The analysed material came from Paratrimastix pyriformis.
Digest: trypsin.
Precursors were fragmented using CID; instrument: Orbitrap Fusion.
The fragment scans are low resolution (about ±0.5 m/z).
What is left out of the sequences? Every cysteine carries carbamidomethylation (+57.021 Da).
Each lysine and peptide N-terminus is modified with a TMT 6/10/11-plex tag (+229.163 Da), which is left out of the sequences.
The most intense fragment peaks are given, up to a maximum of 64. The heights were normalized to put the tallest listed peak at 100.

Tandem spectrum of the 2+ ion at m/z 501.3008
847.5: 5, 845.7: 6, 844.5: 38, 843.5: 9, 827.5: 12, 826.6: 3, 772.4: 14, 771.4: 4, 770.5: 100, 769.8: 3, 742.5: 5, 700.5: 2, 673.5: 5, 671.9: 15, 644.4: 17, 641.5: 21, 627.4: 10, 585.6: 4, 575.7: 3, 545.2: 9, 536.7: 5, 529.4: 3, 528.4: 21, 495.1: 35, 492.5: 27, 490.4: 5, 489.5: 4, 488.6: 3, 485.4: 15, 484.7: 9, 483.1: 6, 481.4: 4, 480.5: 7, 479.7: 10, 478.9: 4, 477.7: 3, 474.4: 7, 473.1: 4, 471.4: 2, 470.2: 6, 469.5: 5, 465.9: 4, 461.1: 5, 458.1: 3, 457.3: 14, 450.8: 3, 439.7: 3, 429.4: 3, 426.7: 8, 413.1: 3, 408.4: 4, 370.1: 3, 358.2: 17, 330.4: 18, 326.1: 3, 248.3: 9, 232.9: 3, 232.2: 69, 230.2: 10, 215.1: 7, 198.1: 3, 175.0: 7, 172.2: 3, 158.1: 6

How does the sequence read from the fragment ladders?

Given a precursor m/z of 501.3008 and a charge of 2+, the neutral mass equals 1000.587 Da.

For the y series, read from the C-terminus and start from water plus a proton (19.018):
y2 232.2: +213.2 = a gap, perhaps G + R, or N + V
y4 474.4: +242.2 = a gap, perhaps E + L/I, or N + Q
y5 545.2: +70.8 = A
y6 644.4: +99.2 = V
MH+ exceeds the last y ion by 357.2, corresponding to Q with the terminal +229.16

The b series goes from the N-terminus, and its starting value is a proton (1.007):
b1 358.2: +357.2 = Q with the terminal +229.16
b2 457.3: +99.1 = V
b3 528.4: +71.1 = A
b4 641.5: +113.1 = L/I
b5 770.5: +129.0 = E
b6 827.5: +57.0 = G
Mass difference, last b ion to MH+ minus H2O: 156.1 = R

Calculated mass 1000.587 Da; matched peptide QVALEGR. Note that the steps do not separate L from I.

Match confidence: secure
Labelled peaks:
  232.2 y2
  474.4 y4
  545.2 y5
  644.4 y6
  358.2 b1
  457.3 b2
  528.4 b3
  641.5 b4
  770.5 b5
  827.5 b6
  158.1 y1-NH3
  215.1 y2-NH3
  627.4 y6-NH3
  330.4 a1
  429.4 a2
  742.5 a5
  492.5 p-H2O^2
  458.1 b2 M+1
  529.4 b3 M+1
  771.4 b5 M+1